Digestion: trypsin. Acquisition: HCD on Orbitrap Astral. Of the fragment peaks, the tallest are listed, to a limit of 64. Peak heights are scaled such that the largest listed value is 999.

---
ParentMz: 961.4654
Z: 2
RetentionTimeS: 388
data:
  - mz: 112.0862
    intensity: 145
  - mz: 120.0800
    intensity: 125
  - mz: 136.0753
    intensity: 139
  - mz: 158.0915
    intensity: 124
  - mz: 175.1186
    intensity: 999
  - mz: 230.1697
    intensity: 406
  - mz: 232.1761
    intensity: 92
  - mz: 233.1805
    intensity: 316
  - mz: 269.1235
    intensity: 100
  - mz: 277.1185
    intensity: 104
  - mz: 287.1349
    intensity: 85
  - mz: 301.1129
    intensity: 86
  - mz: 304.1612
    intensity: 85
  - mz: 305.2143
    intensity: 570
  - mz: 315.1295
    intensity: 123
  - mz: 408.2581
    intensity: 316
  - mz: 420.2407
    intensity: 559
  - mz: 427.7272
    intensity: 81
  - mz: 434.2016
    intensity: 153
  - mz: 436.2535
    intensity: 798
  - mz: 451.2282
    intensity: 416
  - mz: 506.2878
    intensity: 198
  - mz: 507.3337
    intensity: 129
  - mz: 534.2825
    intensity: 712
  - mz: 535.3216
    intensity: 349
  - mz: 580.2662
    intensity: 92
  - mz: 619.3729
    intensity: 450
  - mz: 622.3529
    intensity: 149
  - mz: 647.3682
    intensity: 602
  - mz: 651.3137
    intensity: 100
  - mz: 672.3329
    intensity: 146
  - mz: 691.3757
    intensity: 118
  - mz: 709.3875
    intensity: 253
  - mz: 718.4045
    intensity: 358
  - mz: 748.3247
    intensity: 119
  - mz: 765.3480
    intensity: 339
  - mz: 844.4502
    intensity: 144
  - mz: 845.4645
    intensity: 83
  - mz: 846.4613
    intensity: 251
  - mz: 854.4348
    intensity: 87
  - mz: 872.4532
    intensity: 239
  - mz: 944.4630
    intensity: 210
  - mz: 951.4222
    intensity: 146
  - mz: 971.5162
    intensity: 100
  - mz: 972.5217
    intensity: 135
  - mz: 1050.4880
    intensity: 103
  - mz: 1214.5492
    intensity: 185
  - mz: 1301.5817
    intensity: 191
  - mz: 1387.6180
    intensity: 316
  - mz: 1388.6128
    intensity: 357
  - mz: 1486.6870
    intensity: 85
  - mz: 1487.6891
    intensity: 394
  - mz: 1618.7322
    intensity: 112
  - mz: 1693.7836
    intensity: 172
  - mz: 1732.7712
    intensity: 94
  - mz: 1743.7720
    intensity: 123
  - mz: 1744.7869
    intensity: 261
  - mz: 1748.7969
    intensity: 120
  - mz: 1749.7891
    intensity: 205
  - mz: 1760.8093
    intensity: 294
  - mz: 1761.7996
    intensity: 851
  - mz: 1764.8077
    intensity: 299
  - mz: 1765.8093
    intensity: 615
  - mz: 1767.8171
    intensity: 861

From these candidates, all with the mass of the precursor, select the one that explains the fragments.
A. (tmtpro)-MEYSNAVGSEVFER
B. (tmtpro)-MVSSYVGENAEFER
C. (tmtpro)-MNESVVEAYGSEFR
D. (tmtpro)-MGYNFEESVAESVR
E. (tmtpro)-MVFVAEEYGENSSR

The answer is B.

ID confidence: 99%
Peak labels: 175.12 -> y1, 436.25 -> b1, 305.21 -> intact tag, 451.23 -> y3, 1388.61 -> y12 iso1, 535.32 -> b2, 765.35 -> y6, 408.26 -> a1, 1387.62 -> y12, 709.39 -> b4, 872.45 -> b5, 434.20 -> y3-NH3, 622.35 -> b3, 951.42 -> y8, 112.09 -> R-NH3 immonium, 844.45 -> a5, 136.08 -> Y immonium, 507.33 -> a2, 120.08 -> F immonium, 158.09 -> y1-NH3, 315.13 -> int. ENA, 748.32 -> y6-NH3, 691.38 -> b4-H2O, 1050.49 -> y9, 651.31 -> y5, 971.52 -> b6, 580.27 -> y4, 854.43 -> b5-H2O, 301.11 -> int. GEN, 287.13 -> y2-NH3, 1486.69 -> y13, 304.16 -> y2